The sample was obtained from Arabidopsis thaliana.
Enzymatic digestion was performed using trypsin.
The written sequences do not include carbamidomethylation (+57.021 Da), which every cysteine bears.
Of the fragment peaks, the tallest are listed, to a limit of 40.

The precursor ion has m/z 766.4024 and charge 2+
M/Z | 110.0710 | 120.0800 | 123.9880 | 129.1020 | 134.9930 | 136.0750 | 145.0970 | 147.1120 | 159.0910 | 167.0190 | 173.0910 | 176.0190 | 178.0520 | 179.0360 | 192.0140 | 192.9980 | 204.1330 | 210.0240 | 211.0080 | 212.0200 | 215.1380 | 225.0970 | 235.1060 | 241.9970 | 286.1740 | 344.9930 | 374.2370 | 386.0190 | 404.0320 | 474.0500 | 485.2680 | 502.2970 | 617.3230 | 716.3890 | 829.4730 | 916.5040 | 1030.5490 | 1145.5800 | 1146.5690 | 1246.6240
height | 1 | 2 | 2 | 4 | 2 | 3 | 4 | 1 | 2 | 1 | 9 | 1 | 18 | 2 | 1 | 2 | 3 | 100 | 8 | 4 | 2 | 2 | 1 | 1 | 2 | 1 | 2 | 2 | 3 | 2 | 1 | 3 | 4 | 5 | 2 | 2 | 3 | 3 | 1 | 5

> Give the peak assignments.
147.1120 -> y1, 204.1330 -> y2, 374.2370 -> y4, 502.2970 -> y5, 617.3230 -> y6, 716.3890 -> y7, 829.4730 -> y8, 916.5040 -> y9, 1030.5490 -> y10, 1145.5800 -> y11, 1246.6240 -> y12, 173.0910 -> b2, 286.1740 -> b3, 129.1020 -> y1-H2O, 485.2680 -> y5-NH3, 145.0970 -> a2

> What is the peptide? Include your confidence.
TALTDNSIVDQGLGK
Confidence in the match: confident, 99%

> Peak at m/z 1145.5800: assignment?
At m/z 1145.5800 the ion is y11, which denotes the last 11 residues (DNSIVDQGLGK), charge 1+.